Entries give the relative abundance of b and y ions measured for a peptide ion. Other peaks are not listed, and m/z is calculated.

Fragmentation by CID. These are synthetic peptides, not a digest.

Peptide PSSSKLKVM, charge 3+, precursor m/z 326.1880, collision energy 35
309.704 / 100 y5++
440.252 / 14 y8++
414.253 / 13 b8++
272.124 / 7 b3
245.657 / 6 y4++
490.306 / 6 y4
150.058 / 5 y1
364.719 / 5 b7++
396.736 / 4 y7++
377.222 / 3 y3
185.092 / 2 b2
244.129 / 2 b5++
249.127 / 2 y2
359.156 / 2 b4
487.251 / 2 b5
300.671 / 1 b6++

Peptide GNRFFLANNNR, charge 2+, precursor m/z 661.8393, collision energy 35
995.506 / 100 y8
588.285 / 74 y5
848.437 / 73 y7
701.369 / 60 y6
735.394 / 44 b6
806.431 / 38 b7
1148.560 / 32 b10
576.307 / 30 y9++
622.310 / 30 b5
328.173 / 28 b3
517.248 / 27 y4
920.474 / 21 b8
1034.517 / 15 b9
633.329 / 14 y10++
475.241 / 11 b4
311.658 / 10 b5++
403.205 / 10 y3
294.646 / 7 y5++
289.162 / 6 y2
424.722 / 4 y7++
498.257 / 4 y8++
574.783 / 4 b10++
460.741 / 3 b8++
368.200 / 2 b6++

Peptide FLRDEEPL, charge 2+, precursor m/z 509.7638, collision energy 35
790.373 / 100 b6
229.155 / 63 y2
444.217 / 59 b7++
487.240 / 8 y4
758.368 / 8 y6
661.330 / 6 b5
261.160 / 3 b2
358.197 / 2 y3
395.690 / 2 b6++
417.261 / 2 b3
436.230 / 2 y7++
532.288 / 2 b4
887.426 / 2 b7

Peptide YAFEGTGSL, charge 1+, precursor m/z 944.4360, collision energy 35
710.336 / 100 y7
813.341 / 57 b8
563.267 / 39 y6
669.288 / 31 b6
434.225 / 29 y5
511.219 / 27 b4
726.309 / 22 b7
568.240 / 14 b5
382.176 / 6 b3
377.203 / 4 y4
781.373 / 2 y8

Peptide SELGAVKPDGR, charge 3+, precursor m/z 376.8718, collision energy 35
456.767 / 100 y9++
400.225 / 38 y8++
217.082 / 31 b2
371.714 / 14 y7++
458.225 / 12 b5
444.220 / 10 y4
330.166 / 7 b3
232.140 / 6 y2
343.198 / 6 b7++
222.614 / 3 y4++
336.195 / 3 y6++
521.288 / 3 y10++
557.293 / 2 b6
286.661 / 1 y5++
449.237 / 1 b9++

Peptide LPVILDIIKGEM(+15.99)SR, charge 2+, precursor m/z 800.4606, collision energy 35
595.250 / 100 y5
764.492 / 93 b7
743.919 / 63 y13++
1064.541 / 59 y9
723.345 / 57 y6
836.429 / 57 y7
651.408 / 55 b6
695.392 / 55 y12++
1177.625 / 45 y10
538.229 / 42 y4
949.514 / 36 y8
423.297 / 32 b4
877.576 / 31 b8
645.858 / 25 y11++
310.213 / 23 b3
596.371 / 23 b11++
531.850 / 14 b10++
589.316 / 14 y10++
1290.709 / 14 y11
1005.671 / 12 b9
1062.692 / 9 b10
1191.735 / 9 b11
713.405 / 8 b13++
409.186 / 7 y3
669.889 / 7 b12++
1389.777 / 7 y12
475.260 / 6 y8++
536.381 / 6 b5
1425.802 / 3 b13
262.151 / 2 y2
503.339 / 1 b9++
1338.770 / 1 b12
1486.830 / 1 y13

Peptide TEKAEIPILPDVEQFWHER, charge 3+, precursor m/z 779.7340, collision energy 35
833.423 / 100 y13++
672.356 / 67 b6
990.005 / 38 y16++
1342.617 / 26 y10
889.965 / 22 y14++
954.486 / 20 y15++
728.354 / 16 y11++
995.577 / 13 b9
1054.052 / 11 y17++
882.493 / 9 b8
565.773 / 8 y8++
902.427 / 7 y6
1031.469 / 7 y7
441.220 / 6 y3
627.300 / 6 y4
559.272 / 5 b5
653.866 / 5 b12++
430.230 / 4 b4
1017.520 / 4 b17++
718.388 / 3 b13++
855.951 / 3 b15++
948.991 / 3 b16++
1082.042 / 3 b18++
1130.538 / 3 y8
359.193 / 2 b3
498.292 / 2 b9++
623.286 / 2 y9++
774.368 / 2 y5
1207.657 / 2 b11
1245.565 / 2 y9
1455.702 / 2 y11
304.162 / 1 y2
516.238 / 1 y7++

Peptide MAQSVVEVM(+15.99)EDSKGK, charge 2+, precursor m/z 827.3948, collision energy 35
1137.546 / 100 y10
1038.477 / 53 y9
810.366 / 38 y7
909.435 / 24 y8
726.356 / 20 y13++
1323.646 / 20 y12
663.331 / 18 y6
1236.614 / 18 y11
761.875 / 15 y14++
419.261 / 13 y4
517.244 / 9 b5
745.355 / 9 b7
331.143 / 7 b3
534.288 / 7 y5
1235.528 / 7 b11
1450.655 / 7 b13
616.312 / 5 b6
662.327 / 5 y12++
844.423 / 5 b8
1120.501 / 5 b10
1507.677 / 5 b14
991.459 / 4 b9
1451.705 / 4 y13
332.229 / 2 y3
405.687 / 2 y7++
418.175 / 2 b4
618.811 / 2 y11++
754.342 / 2 b14++
1322.560 / 2 b12

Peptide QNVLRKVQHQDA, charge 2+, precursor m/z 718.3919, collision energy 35
673.868 / 100 b11++
616.355 / 52 b10++
966.584 / 39 b8
470.199 / 29 y4
1103.643 / 23 b9
552.325 / 16 b9++
611.362 / 16 b5
838.526 / 13 b7
333.140 / 10 y3
598.258 / 10 y5
654.363 / 10 y11++
1094.607 / 10 y9
697.326 / 6 y6
342.177 / 3 b3
491.265 / 3 y8++
597.341 / 3 y10++

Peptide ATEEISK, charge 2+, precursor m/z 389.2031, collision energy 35
605.314 / 100 y5
173.092 / 30 b2
353.685 / 11 y6++
476.271 / 11 y4
706.362 / 9 y6
234.145 / 8 y2
544.261 / 5 b5
147.113 / 4 y1
347.229 / 4 y3
631.293 / 4 b6
302.135 / 2 b3
303.161 / 2 y5++
431.177 / 2 b4